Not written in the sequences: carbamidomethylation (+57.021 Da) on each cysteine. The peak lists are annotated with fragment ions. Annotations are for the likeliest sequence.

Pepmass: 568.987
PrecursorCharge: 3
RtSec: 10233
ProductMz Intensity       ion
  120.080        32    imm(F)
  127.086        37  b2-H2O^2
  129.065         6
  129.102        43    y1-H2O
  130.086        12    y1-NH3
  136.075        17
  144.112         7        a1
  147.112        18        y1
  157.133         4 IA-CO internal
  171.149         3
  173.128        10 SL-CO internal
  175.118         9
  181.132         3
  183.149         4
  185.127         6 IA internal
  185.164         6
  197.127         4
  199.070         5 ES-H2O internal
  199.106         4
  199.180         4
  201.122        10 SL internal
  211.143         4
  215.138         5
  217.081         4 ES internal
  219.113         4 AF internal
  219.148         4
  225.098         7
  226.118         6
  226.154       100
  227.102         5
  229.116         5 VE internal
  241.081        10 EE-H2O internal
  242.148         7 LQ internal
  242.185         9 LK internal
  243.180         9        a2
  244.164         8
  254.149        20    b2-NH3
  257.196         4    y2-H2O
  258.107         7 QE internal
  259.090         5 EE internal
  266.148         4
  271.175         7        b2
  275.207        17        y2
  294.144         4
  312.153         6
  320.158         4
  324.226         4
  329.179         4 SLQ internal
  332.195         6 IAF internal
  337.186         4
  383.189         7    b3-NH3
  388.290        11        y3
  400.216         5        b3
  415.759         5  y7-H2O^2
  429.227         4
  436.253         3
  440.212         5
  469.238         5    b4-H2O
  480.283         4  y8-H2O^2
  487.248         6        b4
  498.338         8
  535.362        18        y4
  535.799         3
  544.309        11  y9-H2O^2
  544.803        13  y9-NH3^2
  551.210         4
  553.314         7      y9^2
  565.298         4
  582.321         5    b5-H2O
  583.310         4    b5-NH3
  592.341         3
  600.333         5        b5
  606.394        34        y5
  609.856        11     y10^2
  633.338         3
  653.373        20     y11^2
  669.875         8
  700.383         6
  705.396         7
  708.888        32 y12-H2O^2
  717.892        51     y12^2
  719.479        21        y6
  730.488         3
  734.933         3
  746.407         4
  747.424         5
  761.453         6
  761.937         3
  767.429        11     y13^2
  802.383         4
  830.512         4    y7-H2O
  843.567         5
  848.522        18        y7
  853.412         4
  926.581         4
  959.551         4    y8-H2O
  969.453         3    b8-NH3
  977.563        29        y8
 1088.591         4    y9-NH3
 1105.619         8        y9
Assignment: [Carbamyl]-KVESLQEEIAFLKK - 0.99
Explained intensity: 67%
Bonds covered: 13 of 13
Residues whose order the peaks leave open: none

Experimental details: Origin (species): Homo sapiens. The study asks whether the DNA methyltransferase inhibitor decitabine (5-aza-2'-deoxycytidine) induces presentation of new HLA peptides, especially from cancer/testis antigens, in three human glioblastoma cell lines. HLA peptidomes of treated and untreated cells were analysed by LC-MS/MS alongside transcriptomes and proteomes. Experimental condition: material: glioblastoma cell line cells. Fragment ions were generated by HCD.